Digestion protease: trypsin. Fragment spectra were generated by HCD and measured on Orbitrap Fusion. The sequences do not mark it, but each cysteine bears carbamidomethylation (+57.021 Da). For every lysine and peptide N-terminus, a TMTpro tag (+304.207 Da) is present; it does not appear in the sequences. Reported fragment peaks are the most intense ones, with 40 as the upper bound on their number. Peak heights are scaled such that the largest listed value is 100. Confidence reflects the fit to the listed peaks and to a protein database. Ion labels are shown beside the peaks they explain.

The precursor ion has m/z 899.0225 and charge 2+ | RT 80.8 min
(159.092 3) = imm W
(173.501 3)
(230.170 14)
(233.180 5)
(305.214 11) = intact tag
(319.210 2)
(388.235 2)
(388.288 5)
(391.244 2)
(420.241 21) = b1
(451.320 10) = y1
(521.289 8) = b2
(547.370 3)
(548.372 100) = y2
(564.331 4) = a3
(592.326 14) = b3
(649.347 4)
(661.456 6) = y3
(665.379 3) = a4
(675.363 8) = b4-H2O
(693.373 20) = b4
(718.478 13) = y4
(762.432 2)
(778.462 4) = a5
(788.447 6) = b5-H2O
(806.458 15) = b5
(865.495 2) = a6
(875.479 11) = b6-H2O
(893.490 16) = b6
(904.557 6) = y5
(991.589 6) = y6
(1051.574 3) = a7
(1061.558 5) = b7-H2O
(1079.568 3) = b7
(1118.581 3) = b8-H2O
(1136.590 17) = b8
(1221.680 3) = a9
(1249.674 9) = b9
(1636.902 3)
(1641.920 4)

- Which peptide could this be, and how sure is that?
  {"DTATLSWGLPK": "very high"}

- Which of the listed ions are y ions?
  y1, y2, y3, y4, y5 and y6.

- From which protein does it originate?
  Neural cell adhesion molecule L1-like protein (Chl1, M0RC17), residues 945 to 955.